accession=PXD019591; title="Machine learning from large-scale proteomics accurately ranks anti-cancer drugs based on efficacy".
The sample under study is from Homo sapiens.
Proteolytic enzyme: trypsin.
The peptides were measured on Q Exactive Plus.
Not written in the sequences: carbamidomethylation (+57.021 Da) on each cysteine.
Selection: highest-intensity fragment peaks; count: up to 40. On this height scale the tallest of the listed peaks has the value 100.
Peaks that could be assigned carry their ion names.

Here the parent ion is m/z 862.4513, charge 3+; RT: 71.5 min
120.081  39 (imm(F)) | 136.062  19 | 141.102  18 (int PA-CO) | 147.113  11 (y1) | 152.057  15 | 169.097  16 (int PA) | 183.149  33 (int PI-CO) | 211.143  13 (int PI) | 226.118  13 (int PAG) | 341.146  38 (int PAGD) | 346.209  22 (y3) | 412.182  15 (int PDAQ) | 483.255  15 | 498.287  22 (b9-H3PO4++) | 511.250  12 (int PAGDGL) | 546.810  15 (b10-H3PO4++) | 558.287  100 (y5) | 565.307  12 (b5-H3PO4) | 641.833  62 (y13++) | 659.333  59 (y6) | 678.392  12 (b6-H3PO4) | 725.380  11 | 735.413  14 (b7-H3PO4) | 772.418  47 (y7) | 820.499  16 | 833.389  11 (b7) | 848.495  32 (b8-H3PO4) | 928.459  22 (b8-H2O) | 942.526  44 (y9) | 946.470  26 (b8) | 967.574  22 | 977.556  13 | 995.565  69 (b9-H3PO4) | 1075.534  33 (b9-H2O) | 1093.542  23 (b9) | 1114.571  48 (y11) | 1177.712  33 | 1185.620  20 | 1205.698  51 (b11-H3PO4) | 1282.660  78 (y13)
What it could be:
1. ERPIS(+79.97)LGIFPLPAGDGLLTPDAQK (secure)
Modifications: phosphorylation on S5
Explained intensity: 86%
From protein: C-Jun-amino-terminal kinase-interacting protein 4 (SPAG9, O60271)
Protein positions: 199-222
Neutral mass: 2584.332 Da